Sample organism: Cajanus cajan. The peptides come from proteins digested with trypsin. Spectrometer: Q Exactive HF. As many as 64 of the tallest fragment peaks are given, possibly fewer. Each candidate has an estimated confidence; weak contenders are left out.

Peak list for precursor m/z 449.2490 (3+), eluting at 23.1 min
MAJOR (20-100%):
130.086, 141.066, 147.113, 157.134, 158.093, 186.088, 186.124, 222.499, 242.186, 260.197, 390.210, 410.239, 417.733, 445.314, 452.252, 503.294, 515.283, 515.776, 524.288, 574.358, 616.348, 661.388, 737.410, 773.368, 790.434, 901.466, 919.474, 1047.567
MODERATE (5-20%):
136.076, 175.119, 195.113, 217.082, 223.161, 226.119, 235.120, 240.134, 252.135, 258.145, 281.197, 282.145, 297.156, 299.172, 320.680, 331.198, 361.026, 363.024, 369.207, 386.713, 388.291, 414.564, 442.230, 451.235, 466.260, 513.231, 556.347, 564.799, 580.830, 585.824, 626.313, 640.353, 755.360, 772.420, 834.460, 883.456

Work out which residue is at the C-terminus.
It is lysine (K).

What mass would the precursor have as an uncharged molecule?
First m/z − 1.00728, then × 3: 1344.725 Da.

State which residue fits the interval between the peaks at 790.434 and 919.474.
Subtraction gives 129.040, which matches the residue mass of glutamate (E) (129.043).

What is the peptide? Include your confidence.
{"NAIKEESEGKLK": "high"}

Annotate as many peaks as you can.
147.113 -> y1+, 260.197 -> y2+, 388.291 -> y3+, 445.314 -> y4+, 223.161 -> y4++, 574.358 -> y5+, 661.388 -> y6+, 331.198 -> y6++, 790.434 -> y7+, 919.474 -> y8+, 1047.567 -> y9+, 524.288 -> y9++, 580.830 -> y10++, 616.348 -> y11++, 186.088 -> b2+, 299.172 -> b3+, 130.086 -> y1-NH3+, 242.186 -> y2-H2O+, 556.347 -> y5-H2O+, 772.420 -> y7-H2O+, 386.713 -> y7-H2O++, 901.466 -> y8-H2O+, 451.235 -> y8-H2O++, 515.283 -> y9-H2O++, 515.776 -> y9-NH3++, 282.145 -> b3-NH3+, 410.239 -> b4-NH3+, 755.360 -> b7-NH3+, 158.093 -> a2+, 186.124 -> int GK, 217.082 -> int ES, 240.134 -> int KE-H2O, 258.145 -> int KE
Likely interfering peptide: GDDKPPPHLGASR, charge 3, m/z 449.57; its peaks: 175.119 -> y1+, 390.210 -> y4+, 503.294 -> y5+, 513.231 -> b5+, 640.353 -> y6+, 737.410 -> y7+, 834.460 -> y8+